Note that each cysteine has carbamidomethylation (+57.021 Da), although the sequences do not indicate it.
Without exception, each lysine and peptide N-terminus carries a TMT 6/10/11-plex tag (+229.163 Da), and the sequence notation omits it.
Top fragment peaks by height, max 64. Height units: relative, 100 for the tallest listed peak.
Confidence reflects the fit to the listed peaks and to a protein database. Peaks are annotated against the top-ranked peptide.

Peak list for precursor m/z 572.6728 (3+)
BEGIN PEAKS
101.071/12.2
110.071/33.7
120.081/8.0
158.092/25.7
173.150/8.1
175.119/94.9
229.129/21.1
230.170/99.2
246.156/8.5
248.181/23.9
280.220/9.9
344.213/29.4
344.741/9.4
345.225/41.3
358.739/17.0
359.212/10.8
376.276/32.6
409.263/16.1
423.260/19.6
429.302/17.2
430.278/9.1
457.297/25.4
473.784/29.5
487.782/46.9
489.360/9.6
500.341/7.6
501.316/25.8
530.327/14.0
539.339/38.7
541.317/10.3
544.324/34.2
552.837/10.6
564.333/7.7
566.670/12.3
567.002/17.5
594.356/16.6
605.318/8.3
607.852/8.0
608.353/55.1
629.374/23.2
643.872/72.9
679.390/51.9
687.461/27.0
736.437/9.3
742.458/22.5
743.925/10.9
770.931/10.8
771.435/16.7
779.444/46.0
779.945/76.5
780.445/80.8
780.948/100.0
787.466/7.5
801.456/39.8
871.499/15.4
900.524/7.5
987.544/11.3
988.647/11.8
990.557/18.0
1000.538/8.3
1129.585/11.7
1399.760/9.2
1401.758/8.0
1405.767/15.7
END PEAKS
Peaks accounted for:
175.12	y1 +R
246.16	y2 +A
430.28	y4 +AL
501.32	y5 +A
629.37	y6 +Q
742.46	y7 +L
871.50	y8 +E
1000.54	y9 +E
1129.59	y10 +E
358.74	b2 2+ +KE
423.26	b3 2+ +E
487.78	b4 2+ +E
544.32	b5 2+ +L
608.35	b6 2+ +Q
643.87	b7 2+ +A
679.39	b8 2+ +A
158.09	y1-NH3
229.13	y2-NH3
566.67	precursor-H2O 3+
567.00	precursor-NH3 3+
101.07	Imm-Q
230.17	intact tag
Suggested sequence: KEEELQAALAR (confidence 99%)
Modified residues: only the fixed ones | Chemical formula: C69[13C]8H132N18[15N]2O23 | Theoretical neutral mass: 1714.9983 Da | Explained intensity: 43% | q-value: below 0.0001 | Order not fixed by the main ion series: none

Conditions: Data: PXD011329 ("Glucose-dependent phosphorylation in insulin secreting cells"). Sample origin: Rattus norvegicus. RIPA lysis, TCEP reduction, iodoacetamide alkylation, methanol/chloroform precipitation, trypsin/LysC digestion, TMT10plex labelling and pooling, TiO2 phosphopeptide enrichment; nano RP-LC MS/MS on an LTQ Orbitrap Elite with C18 PepMap columns. Conditions of this sample: strain: INS-1E; material: cell lysate; medium: Krebs-Ringer bicarbonate HEPES buffer; multiplexed conditions: high glucose 16.7 mM and low glucose 2.5 mM at 5, 30 and 60 min. The sample was digested using trypsin. Data were collected on LTQ Orbitrap Elite.